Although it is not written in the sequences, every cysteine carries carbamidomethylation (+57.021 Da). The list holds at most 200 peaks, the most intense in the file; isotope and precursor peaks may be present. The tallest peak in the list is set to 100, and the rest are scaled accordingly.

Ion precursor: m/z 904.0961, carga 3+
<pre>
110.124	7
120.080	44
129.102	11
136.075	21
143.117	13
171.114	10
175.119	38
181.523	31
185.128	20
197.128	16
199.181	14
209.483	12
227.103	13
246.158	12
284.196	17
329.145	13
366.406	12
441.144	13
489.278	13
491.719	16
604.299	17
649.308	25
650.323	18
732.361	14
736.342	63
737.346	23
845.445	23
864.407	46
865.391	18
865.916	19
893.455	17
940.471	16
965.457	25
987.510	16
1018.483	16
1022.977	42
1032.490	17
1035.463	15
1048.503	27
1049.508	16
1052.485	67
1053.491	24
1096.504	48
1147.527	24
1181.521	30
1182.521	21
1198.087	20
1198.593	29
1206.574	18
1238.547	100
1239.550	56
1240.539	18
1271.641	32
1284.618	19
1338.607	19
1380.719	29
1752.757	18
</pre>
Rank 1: GIFGSAVAAALGQDDVGESTQSCNSLR (0.90)
Calculated mass: 2709.2664 Da
Precursor error: +0.0 ppm
Matched intensity: 49%
Protein: RRM domain-containing protein (TGME49_208350, A0A125YXM8)
Organism: Toxoplasma gondii
Order not fixed by the main ion series: G1-I2, F3-A10, G12-V16, N24-L26
Peak identities: 120.08: imm F, 143.12: a2, 171.11: b2, 175.12: y1, 185.13: internal AL, 489.28: y4, 649.31: y5, 736.34: y6, 737.35: y6 M+1, 845.45: b10, 864.41: y7, 965.46: y8, 1035.46: y9-NH3, 1052.49: y9, 1053.49: y9 M+1, 1181.52: y10, 1182.52: y10 M+1, 1238.55: y11, 1239.55: y11 M+1, 1752.76: y16

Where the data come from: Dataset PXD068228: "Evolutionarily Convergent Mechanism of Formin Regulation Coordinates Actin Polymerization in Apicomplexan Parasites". Sample source (organism): Toxoplasma gondii ME49. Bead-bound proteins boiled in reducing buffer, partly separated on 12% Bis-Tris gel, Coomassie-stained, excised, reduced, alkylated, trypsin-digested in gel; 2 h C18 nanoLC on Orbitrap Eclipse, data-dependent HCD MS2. Proteolysis: trypsin. The data come from Orbitrap Eclipse.